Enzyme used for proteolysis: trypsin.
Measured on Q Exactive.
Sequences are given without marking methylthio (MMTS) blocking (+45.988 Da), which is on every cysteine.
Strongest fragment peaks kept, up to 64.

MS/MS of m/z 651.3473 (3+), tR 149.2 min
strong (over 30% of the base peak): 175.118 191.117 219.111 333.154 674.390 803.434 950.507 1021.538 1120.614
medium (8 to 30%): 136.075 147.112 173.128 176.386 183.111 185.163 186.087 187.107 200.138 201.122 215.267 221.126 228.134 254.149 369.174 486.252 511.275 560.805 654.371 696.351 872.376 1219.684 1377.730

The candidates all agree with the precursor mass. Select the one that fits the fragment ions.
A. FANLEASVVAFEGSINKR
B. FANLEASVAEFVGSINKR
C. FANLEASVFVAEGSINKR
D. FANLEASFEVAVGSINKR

It's A: FANLEASVVAFEGSINKR.

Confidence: secure, 99%
Annotated peaks: [(173.128, "int SI-CO"), (175.118, "y1"), (183.111, "int SI-H2O"), (186.087, "int AN"), (187.107, "int SV"), (191.117, "a2"), (200.138, "int NL-CO"), (201.122, "int SI"), (219.111, "b2"), (228.134, "int NL"), (333.154, "b3"), (511.275, "y9 2+"), (560.805, "y10 2+"), (674.390, "y6"), (803.434, "y7"), (950.507, "y8"), (1021.538, "y9"), (1120.614, "y10"), (1219.684, "y11"), (1377.730, "y13")]